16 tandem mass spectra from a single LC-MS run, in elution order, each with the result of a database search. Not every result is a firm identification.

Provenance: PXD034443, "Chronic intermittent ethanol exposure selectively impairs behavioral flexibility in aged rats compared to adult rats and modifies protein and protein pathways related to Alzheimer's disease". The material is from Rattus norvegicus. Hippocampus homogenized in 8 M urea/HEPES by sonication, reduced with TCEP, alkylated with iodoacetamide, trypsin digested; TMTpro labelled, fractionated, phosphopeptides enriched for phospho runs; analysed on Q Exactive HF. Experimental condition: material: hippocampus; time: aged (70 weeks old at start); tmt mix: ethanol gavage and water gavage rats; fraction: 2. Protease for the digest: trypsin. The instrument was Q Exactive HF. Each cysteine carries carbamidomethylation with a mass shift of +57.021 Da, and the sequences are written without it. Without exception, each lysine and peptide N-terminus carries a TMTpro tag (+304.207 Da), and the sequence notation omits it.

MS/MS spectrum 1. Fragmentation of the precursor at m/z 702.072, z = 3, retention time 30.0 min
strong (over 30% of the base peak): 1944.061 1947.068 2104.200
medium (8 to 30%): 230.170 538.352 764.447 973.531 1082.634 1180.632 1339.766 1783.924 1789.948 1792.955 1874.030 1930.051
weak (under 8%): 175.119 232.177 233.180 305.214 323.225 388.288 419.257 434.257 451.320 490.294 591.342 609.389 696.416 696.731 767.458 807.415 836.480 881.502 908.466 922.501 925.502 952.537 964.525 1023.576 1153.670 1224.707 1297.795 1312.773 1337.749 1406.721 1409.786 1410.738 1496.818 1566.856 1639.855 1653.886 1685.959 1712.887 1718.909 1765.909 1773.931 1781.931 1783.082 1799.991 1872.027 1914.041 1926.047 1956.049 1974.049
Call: NATSETKPESK
Estimated confidence: very likely
PTMs: only the fixed ones; Formula: C72[13C]21H157N17[15N]6O30; Backbone bonds with an ion: 8 of 10; Measured neutral mass: 2103.194 Da
Peak labels: 305.21 [cleaved tag] | 419.26 [b1] | 451.32 [y1] | 490.29 [b2] | 538.35 [y2] | 591.34 [b3] | 764.45 [y4] | 807.42 [b5] | 908.47 [b6] | 1297.80 [y6] | 1566.86 [b9] | 1653.89 [b10] | 1685.96 [y10] | 2104.20 [p]

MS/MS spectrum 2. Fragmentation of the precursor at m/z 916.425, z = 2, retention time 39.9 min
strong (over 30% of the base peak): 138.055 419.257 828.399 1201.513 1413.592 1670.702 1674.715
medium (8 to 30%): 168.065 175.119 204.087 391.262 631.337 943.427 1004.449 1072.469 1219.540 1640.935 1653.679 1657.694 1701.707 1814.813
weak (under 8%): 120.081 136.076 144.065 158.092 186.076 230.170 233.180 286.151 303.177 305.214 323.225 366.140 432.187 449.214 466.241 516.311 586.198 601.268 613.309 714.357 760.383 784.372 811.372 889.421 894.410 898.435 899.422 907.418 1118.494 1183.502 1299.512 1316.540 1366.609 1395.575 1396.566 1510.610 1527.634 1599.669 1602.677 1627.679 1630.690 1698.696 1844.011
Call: NPDEEDNTFYQR
Estimated confidence: near certain
PTMs: only the fixed ones; Formula: C72[13C]7H115N19[15N]2O29; Backbone bonds with an ion: 11 of 11; Measured neutral mass: 1830.835 Da
Peak labels: 120.08 [F immonium] | 136.08 [Y immonium] | 158.09 [y1-NH3] | 175.12 [y1] | 286.15 [y2-NH3] | 303.18 [y2] | 305.21 [cleaved tag] | 391.26 [a1] | 419.26 [b1] | 449.21 [y3-NH3] | 466.24 [y3] | 516.31 [b2] | 586.20 [internal PDEED] | 613.31 [y4] | 631.34 [b3] | 714.36 [y5] | 760.38 [b4] | 811.37 [y6-NH3] | 828.40 [y6] | 889.42 [b5] | 907.42 [p-H2O^2] | 943.43 [y7] | 1004.45 [b6] | 1072.47 [y8] | 1118.49 [b7] | 1183.50 [y9-H2O] | 1201.51 [y9] | 1219.54 [b8] | 1299.51 [y10-NH3] | 1316.54 [y10] | 1366.61 [b9] | 1395.58 [y11-H2O] | 1396.57 [y11-NH3] | 1413.59 [y11]

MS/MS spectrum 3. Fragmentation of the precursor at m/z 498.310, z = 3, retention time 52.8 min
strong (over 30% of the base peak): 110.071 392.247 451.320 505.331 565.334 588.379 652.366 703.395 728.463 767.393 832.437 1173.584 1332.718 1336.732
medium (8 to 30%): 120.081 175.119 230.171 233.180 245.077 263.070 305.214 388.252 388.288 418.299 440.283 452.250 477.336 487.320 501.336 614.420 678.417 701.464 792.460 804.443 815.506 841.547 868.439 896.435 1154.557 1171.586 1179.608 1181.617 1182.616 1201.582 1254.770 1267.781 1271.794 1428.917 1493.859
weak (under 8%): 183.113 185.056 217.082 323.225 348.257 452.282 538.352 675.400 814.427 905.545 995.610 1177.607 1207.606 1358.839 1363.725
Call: M[Oxidation]LLNLHK
Estimated confidence: near certain
PTMs: oxidation on M1; Formula: C55[13C]14H119N13[15N]4O16S; Backbone bonds with an ion: 6 of 6; Measured neutral mass: 1491.908 Da
Peak labels: 110.07 [H immonium] | 305.21 [cleaved tag] | 451.32 [y1] | 452.25 [b1] | 501.34 [b2-CH4SO] | 565.33 [b2] | 588.38 [y2] | 614.42 [b3-CH4SO] | 678.42 [b3] | 701.46 [y3] | 728.46 [b4-CH4SO] | 792.46 [b4] | 815.51 [y4] | 841.55 [b5-CH4SO] | 905.55 [b5]

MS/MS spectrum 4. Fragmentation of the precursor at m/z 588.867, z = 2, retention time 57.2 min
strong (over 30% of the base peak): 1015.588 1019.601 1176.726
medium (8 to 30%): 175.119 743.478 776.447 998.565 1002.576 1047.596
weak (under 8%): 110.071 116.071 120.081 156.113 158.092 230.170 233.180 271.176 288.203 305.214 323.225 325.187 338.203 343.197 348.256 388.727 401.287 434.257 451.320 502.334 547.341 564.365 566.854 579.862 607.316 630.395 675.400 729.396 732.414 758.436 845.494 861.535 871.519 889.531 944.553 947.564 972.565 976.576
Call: ELQTILR
Estimated confidence: very likely
PTMs: only the fixed ones; Formula: C46[13C]7H94N12[15N]2O15; Backbone bonds with an ion: 6 of 6; Measured neutral mass: 1175.719 Da
Peak labels: 158.09 [y1-NH3] | 175.12 [y1] | 271.18 [y2-NH3] | 288.20 [y2] | 305.21 [cleaved tag] | 401.29 [y3] | 434.26 [b1] | 502.33 [y4] | 547.34 [b2] | 579.86 [p-H2O^2] | 630.40 [y5] | 675.40 [b3] | 743.48 [y6] | 758.44 [b4-H2O] | 776.45 [b4] | 861.54 [a5] | 871.52 [b5-H2O] | 889.53 [b5] | 1176.73 [p]

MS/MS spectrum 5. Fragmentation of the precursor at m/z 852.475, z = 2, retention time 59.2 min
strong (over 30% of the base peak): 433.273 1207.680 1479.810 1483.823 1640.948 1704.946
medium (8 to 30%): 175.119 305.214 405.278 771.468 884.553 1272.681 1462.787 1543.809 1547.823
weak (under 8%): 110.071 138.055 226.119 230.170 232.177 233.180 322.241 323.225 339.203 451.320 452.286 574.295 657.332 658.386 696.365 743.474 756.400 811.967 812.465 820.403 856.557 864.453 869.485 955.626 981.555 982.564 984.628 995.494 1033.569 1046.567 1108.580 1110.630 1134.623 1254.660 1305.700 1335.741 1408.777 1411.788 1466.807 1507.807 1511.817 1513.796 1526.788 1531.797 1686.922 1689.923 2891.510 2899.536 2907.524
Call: QPQLIVM[Oxidation]GNLDR
Estimated confidence: near certain
PTMs: oxidation on M7; Formula: C67[13C]7H127N19[15N]2O22S; Backbone bonds with an ion: 6 of 11; Measured neutral mass: 1702.935 Da
Peak labels: 175.12 [y1] | 305.21 [cleaved tag] | 405.28 [a1] | 433.27 [b1] | 574.30 [y5] | 657.33 [y6-CH4SO] | 658.39 [b3] | 743.47 [a4] | 756.40 [y7-CH4SO] | 771.47 [b4] | 820.40 [y7] | 856.56 [a5] | 869.49 [y8-CH4SO] | 884.55 [b5] | 982.56 [y9-CH4SO] | 1046.57 [y9] | 1110.63 [y10-CH4SO] | 1207.68 [y11-CH4SO] | 1254.66 [y11-NH3] | 1511.82 [b11-H2O]

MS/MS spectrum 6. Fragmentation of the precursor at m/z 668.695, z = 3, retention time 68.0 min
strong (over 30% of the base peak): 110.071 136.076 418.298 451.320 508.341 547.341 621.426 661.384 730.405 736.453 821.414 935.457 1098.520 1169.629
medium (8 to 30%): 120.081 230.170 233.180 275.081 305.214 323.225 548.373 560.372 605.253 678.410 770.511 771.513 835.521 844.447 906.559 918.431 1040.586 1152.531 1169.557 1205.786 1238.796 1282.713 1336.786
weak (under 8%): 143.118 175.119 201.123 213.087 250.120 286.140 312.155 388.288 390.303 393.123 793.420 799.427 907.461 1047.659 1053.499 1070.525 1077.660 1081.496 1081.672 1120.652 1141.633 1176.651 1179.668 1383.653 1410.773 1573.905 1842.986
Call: LENCNYAVDLGK
Estimated confidence: near certain
PTMs: only the fixed ones; Formula: C75[13C]14H144N18[15N]4O27S; Backbone bonds with an ion: 11 of 11; Measured neutral mass: 2003.063 Da
Peak labels: 136.08 [Y immonium] | 275.08 [internal NC] | 286.14 [internal AVD] | 305.21 [cleaved tag] | 390.30 [a1] | 418.30 [b1] | 451.32 [y1] | 508.34 [y2] | 547.34 [b2] | 621.43 [y3] | 661.38 [b3] | 736.45 [y4] | 793.42 [a4] | 821.41 [b4] | 835.52 [y5] | 906.56 [y6] | 907.46 [a5] | 918.43 [b5-NH3] | 935.46 [b5] | 1070.53 [a6] | 1081.50 [b6-NH3] | 1098.52 [b6] | 1152.53 [b7-NH3] | 1169.56 [b7] | 1383.65 [b9]

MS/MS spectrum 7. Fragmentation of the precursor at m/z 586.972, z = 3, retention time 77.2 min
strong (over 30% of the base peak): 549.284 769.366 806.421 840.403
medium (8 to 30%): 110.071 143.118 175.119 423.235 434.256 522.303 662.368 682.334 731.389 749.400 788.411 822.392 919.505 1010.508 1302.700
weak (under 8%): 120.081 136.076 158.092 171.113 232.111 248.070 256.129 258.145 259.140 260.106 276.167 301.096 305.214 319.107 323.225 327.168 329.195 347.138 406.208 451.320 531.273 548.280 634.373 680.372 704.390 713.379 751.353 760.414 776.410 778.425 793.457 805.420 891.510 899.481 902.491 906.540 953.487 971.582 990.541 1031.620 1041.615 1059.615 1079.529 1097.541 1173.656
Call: EDISGIASCVFTR
Estimated confidence: near certain
PTMs: only the fixed ones; Formula: C69[13C]7H124N18[15N]2O25S; Backbone bonds with an ion: 12 of 12; Measured neutral mass: 1757.894 Da
Peak labels: 120.08 [F immonium] | 143.12 [internal GI-CO] | 158.09 [y1-NH3] | 171.11 [internal GI] | 175.12 [y1] | 232.11 [internal CV-CO] | 248.07 [internal SC] | 258.15 [internal ISG] | 259.14 [y2-NH3] | 260.11 [internal CV] | 276.17 [y2] | 301.10 [internal ASC-H2O] | 305.21 [cleaved tag] | 319.11 [internal ASC] | 347.14 [internal SCV] | 406.21 [y3-NH3] | 423.24 [y3] | 434.26 [b1] | 522.30 [y4] | 531.27 [b2-H2O] | 549.28 [b2] | 634.37 [a3] | 662.37 [b3] | 682.33 [y5] | 731.39 [b4-H2O] | 749.40 [b4] | 751.35 [y6-H2O] | 769.37 [y6] | 778.43 [a5] | 788.41 [b5-H2O] | 806.42 [b5] | 822.39 [y7-H2O] | 840.40 [y7] | 891.51 [a6] | 919.51 [b6] | 953.49 [y8] | 990.54 [b7] | 1010.51 [y9] | 1079.53 [y10-H2O] | 1097.54 [y10]

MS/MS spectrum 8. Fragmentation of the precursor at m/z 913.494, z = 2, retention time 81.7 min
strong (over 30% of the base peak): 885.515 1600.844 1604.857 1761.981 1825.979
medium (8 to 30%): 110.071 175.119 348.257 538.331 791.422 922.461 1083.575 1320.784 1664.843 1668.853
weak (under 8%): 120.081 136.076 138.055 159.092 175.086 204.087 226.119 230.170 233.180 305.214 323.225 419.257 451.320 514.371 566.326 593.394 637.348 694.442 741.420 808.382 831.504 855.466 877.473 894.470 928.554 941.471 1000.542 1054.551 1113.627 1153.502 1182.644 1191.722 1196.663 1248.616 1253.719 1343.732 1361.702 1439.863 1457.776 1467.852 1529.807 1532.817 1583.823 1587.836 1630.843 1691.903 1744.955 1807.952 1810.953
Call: NFM[Oxidation]LDANGELLIR
Estimated confidence: very likely
PTMs: oxidation on M3; Formula: C74[13C]7H133N19[15N]2O24S; Backbone bonds with an ion: 7 of 12; Measured neutral mass: 1824.973 Da
Peak labels: 120.08 [F immonium] | 175.12 [y1] | 305.21 [cleaved tag] | 419.26 [b1] | 514.37 [y4] | 538.33 [a2] | 566.33 [b2] | 877.47 [b5-CH4SO] | 885.52 [y8] | 941.47 [b5] | 1000.54 [y9] | 1113.63 [y10] | 1196.66 [y11-CH4SO] | 1248.62 [b9-CH4SO] | 1343.73 [y12-CH4SO] | 1361.70 [b10-CH4SO] | 1825.98 [p]

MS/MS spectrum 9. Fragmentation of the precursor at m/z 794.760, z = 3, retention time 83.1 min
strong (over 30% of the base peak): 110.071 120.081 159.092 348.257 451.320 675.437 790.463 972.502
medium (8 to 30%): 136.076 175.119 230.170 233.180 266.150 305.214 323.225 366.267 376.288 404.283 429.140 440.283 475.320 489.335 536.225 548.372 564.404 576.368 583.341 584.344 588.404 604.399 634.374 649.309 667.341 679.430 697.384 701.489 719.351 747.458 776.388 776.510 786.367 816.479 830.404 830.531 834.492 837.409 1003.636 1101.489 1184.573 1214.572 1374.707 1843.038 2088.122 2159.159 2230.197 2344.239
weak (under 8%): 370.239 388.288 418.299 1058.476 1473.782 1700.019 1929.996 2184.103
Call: ESLLSPPAVPDPGVMTPGSAR
Estimated confidence: very likely
PTMs: only the fixed ones; Formula: C98[13C]7H173N25[15N]2O33S; Backbone bonds with an ion: 7 of 20; Measured neutral mass: 2381.258 Da
Peak labels: 175.12 [y1] | 305.21 [cleaved tag] | 634.37 [b3] | 719.35 [y7] | 747.46 [b4] | 816.48 [b5-H2O] | 834.49 [b5] | 972.50 [y10] | 1184.57 [y12]

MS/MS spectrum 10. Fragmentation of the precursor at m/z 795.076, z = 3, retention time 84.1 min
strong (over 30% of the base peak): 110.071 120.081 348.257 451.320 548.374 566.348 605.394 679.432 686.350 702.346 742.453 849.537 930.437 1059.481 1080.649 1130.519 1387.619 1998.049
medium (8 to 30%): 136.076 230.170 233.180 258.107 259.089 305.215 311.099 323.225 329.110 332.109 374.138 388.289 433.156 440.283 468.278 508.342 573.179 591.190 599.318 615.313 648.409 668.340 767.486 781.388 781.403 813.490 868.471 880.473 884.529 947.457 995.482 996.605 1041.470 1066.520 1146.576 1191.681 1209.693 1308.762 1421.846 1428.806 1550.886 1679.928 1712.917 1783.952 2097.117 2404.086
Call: YMSPM[Oxidation]EAQEFGILDK
Estimated confidence: likely
Other possibilities: YM[Oxidation]SPMEAQEFGILDK, long shot
Localization is not certain.
Measured neutral mass: 2382.206 Da
Peak labels, assuming the first: 120.08 [F immonium] | 136.08 [Y immonium] | 305.22 [cleaved tag] | 374.14 [internal PM[Oxidation]E] | 440.28 [a1] | 451.32 [y1] | 468.28 [b1] | 566.35 [y2] | 599.32 [b2] | 668.34 [b3-H2O] | 679.43 [y3] | 686.35 [b3] | 849.54 [y5] | 930.44 [b5] | 995.48 [b6-CH4SO] | 996.61 [y6] | 1041.47 [b6-H2O] | 1059.48 [b6] | 1066.52 [b7-CH4SO] | 1130.52 [b7] | 1387.62 [b9]

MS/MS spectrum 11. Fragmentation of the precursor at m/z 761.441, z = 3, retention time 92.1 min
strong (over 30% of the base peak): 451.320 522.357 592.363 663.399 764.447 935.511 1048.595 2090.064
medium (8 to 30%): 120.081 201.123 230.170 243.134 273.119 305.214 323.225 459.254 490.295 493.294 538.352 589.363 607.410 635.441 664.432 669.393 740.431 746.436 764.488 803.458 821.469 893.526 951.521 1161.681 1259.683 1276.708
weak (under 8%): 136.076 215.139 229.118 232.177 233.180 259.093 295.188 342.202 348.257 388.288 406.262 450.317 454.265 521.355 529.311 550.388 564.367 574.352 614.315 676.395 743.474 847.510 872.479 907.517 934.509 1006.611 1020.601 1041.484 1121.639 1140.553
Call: TSVATGNLLDLEELAK
Estimated confidence: near certain
PTMs: only the fixed ones; Formula: C88[13C]14H174N20[15N]4O33; Backbone bonds with an ion: 15 of 15; Measured neutral mass: 2281.301 Da
Peak labels: 201.12 [internal LD-CO] | 215.14 [internal LE-CO] | 229.12 [internal LD] | 243.13 [internal LE] | 259.09 [internal EE] | 273.12 [internal TGN] | 305.21 [cleaved tag] | 342.20 [internal LLD] | 406.26 [b1] | 451.32 [y1] | 493.29 [b2] | 522.36 [y2] | 564.37 [a3] | 574.35 [b3-H2O] | 592.36 [b3] | 635.44 [y3] | 663.40 [b4] | 746.44 [b5-H2O] | 764.45 [b5] | 764.49 [y4] | 803.46 [b6-H2O] | 821.47 [b6] | 893.53 [y5] | 907.52 [a7] | 935.51 [b7] | 1006.61 [y6] | 1020.60 [a8] | 1048.60 [b8] | 1121.64 [y7] | 1161.68 [b9] | 1259.68 [b10-NH3] | 1276.71 [b10]

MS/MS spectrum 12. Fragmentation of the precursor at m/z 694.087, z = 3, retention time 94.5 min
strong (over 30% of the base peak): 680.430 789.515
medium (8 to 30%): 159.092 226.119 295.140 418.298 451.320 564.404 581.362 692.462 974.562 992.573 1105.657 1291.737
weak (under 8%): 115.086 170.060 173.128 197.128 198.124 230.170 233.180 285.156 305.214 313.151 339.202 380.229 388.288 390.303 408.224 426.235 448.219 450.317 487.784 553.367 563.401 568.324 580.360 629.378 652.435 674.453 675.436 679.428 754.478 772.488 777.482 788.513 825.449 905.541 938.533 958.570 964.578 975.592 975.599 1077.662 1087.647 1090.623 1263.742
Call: LYVPQSLWPQIK
Estimated confidence: near certain
PTMs: only the fixed ones; Formula: C88[13C]14H160N18[15N]4O23; Backbone bonds with an ion: 11 of 11; Measured neutral mass: 2079.239 Da
Peak labels: 159.09 [W immonium] | 197.13 [internal VP] | 198.12 [internal PQ-CO] | 226.12 [internal PQ] | 295.14 [internal PQS-H2O] | 305.21 [cleaved tag] | 313.15 [internal PQS] | 339.20 [internal PQI] | 390.30 [a1] | 418.30 [b1] | 426.24 [internal PQSL] | 451.32 [y1] | 553.37 [a2] | 564.40 [y2] | 581.36 [b2] | 652.44 [a3] | 674.45 [y3-H2O] | 675.44 [y3-NH3] | 680.43 [b3] | 692.46 [y3] | 772.49 [y4-NH3] | 777.48 [b4] | 789.52 [y4] | 905.54 [b5] | 958.57 [y5-NH3] | 964.58 [a6] | 974.56 [b6-H2O] | 975.59 [y5] | 992.57 [b6] | 1077.66 [a7] | 1087.65 [b7-H2O] | 1105.66 [b7] | 1263.74 [a8] | 1291.74 [b8]

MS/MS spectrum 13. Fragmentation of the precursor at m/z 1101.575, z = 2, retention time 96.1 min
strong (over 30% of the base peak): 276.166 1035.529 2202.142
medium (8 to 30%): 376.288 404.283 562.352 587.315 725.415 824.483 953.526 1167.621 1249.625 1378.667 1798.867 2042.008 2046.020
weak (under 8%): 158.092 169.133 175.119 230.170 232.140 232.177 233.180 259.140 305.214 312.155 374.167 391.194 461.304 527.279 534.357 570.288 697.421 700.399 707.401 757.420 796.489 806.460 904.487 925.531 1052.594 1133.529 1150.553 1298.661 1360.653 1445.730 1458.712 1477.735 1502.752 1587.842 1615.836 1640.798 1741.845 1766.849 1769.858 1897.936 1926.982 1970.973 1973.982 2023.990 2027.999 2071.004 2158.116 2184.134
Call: VGTYVEVDMFGLPVDTR
Estimated confidence: near certain
PTMs: only the fixed ones; Formula: C93[13C]7H157N21[15N]2O30S; Backbone bonds with an ion: 15 of 16; Measured neutral mass: 2201.135 Da
Peak labels: 158.09 [y1-NH3] | 175.12 [y1] | 259.14 [y2-NH3] | 276.17 [y2] | 305.21 [cleaved tag] | 312.16 [internal PVD] | 374.17 [y3-NH3] | 376.29 [a1] | 391.19 [y3] | 404.28 [b1] | 461.30 [b2] | 534.36 [a3] | 562.35 [b3] | 570.29 [y5-NH3] | 587.32 [y5] | 697.42 [a4] | 700.40 [y6] | 707.40 [b4-H2O] | 725.42 [b4] | 757.42 [y7] | 796.49 [a5] | 824.48 [b5] | 904.49 [y8] | 925.53 [a6] | 953.53 [b6] | 1035.53 [y9] | 1052.59 [b7] | 1133.53 [y10-NH3] | 1150.55 [y10] | 1167.62 [b8] | 1249.63 [y11] | 1298.66 [b9] | 1360.65 [y12-H2O] | 1378.67 [y12] | 1445.73 [b10] | 1477.74 [y13] | 1502.75 [b11] | 1587.84 [a12] | 1615.84 [b12] | 1640.80 [y14] | 1741.85 [y15] | 1798.87 [y16] | 1926.98 [b15] | 2202.14 [p]

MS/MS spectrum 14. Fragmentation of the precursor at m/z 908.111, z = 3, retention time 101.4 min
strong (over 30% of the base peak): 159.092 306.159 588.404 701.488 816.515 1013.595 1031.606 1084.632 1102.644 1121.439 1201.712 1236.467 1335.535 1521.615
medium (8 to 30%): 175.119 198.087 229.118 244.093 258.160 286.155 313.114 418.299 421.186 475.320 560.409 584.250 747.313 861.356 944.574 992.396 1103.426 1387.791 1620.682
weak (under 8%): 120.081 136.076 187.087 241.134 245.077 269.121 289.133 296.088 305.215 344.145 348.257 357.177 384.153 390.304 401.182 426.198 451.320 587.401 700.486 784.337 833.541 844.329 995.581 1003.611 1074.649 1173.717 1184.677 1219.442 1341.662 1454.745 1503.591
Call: IGILDQSAVWVDEMNYYDMR
Estimated confidence: near certain
PTMs: only the fixed ones; Formula: C115[13C]7H185N27[15N]2O37S2; Backbone bonds with an ion: 19 of 19; Measured neutral mass: 2721.311 Da
Peak labels: 136.08 [Y immonium] | 159.09 [W immonium] | 175.12 [y1] | 229.12 [internal LD] | 244.09 [internal DQ] | 245.08 [internal DE] | 258.16 [internal VW-CO] | 286.16 [internal VW] | 289.13 [y2-NH3] | 305.22 [cleaved tag] | 306.16 [y2] | 344.15 [internal VDE] | 357.18 [internal LDQ] | 390.30 [a1] | 401.18 [internal WVD] | 418.30 [b1] | 421.19 [y3] | 475.32 [b2] | 560.41 [a3] | 584.25 [y4] | 588.40 [b3] | 701.49 [b4] | 747.31 [y5] | 816.52 [b5] | 844.33 [y6-NH3] | 861.36 [y6] | 944.57 [b6] | 992.40 [y7] | 1003.61 [a7] | 1013.60 [b7-H2O] | 1031.61 [b7] | 1074.65 [a8] | 1084.63 [b8-H2O] | 1102.64 [b8] | 1103.43 [y8-H2O] | 1121.44 [y8] | 1173.72 [a9] | 1184.68 [b9-NH3] | 1201.71 [b9] | 1219.44 [y9-NH3] | 1236.47 [y9] | 1335.54 [y10] | 1387.79 [b10] | 1503.59 [y11-H2O] | 1521.62 [y11] | 1620.68 [y12]

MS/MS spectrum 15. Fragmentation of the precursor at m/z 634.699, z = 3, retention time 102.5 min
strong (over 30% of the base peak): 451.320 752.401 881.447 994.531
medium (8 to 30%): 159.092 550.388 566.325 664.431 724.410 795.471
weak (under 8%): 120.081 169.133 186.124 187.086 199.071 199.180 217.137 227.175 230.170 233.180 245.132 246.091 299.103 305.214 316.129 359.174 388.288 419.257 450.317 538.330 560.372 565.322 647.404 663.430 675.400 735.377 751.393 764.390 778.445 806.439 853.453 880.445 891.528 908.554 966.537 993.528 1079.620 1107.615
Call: NFWELLMNVK
Estimated confidence: near certain
PTMs: only the fixed ones; Formula: C77[13C]14H142N16[15N]4O21S; Backbone bonds with an ion: 9 of 9; Measured neutral mass: 1901.075 Da
Peak labels: 120.08 [F immonium] | 159.09 [W immonium] | 199.18 [internal LL-CO] | 217.14 [internal LM-CO] | 227.18 [internal LL] | 245.13 [internal LM] | 246.09 [internal MN] | 305.21 [cleaved tag] | 316.13 [internal WE] | 359.17 [internal LMN] | 419.26 [b1] | 451.32 [y1] | 538.33 [a2] | 550.39 [y2] | 566.33 [b2] | 647.40 [y3-NH3] | 664.43 [y3] | 724.41 [a3] | 735.38 [b3-NH3] | 752.40 [b3] | 778.45 [y4-NH3] | 795.47 [y4] | 853.45 [a4] | 881.45 [b4] | 891.53 [y5-NH3] | 908.55 [y5] | 966.54 [a5] | 994.53 [b5] | 1079.62 [a6] | 1107.62 [b6]

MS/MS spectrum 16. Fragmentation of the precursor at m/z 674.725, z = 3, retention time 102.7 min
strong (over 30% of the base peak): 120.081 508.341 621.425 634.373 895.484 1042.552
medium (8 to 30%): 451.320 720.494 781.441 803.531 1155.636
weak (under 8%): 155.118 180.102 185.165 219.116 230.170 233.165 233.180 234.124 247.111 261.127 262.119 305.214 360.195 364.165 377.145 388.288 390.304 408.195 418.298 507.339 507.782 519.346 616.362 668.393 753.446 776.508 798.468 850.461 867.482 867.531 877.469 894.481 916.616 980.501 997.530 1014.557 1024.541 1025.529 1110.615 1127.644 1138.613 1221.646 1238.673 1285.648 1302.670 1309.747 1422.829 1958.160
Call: LTDFNFLM[Oxidation]VLGK
Estimated confidence: near certain
PTMs: oxidation on M8; Formula: C82[13C]14H154N16[15N]4O24S; Backbone bonds with an ion: 11 of 11; Measured neutral mass: 2021.153 Da
Peak labels: 120.08 [F immonium] | 219.12 [internal M[Oxidation]V-CO] | 234.12 [internal FN-CO] | 247.11 [internal M[Oxidation]V] | 261.13 [internal LM[Oxidation]] | 262.12 [internal FN] | 305.21 [cleaved tag] | 360.20 [internal LM[Oxidation]V] | 377.15 [internal DFN] | 390.30 [a1] | 408.20 [internal FLM[Oxidation]] | 418.30 [b1] | 451.32 [y1] | 508.34 [y2] | 519.35 [b2] | 616.36 [b3-H2O] | 621.43 [y3] | 634.37 [b3] | 720.49 [y4] | 753.45 [a4] | 781.44 [b4] | 803.53 [y5-CH4SO] | 867.53 [y5] | 877.47 [b5-H2O] | 895.48 [b5] | 916.62 [y6-CH4SO] | 1014.56 [a6] | 1024.54 [b6-H2O] | 1025.53 [b6-NH3] | 1042.55 [b6] | 1127.64 [a7] | 1138.61 [b7-NH3] | 1155.64 [b7] | 1238.67 [b8-CH4SO] | 1285.65 [b8-NH3] | 1302.67 [b8]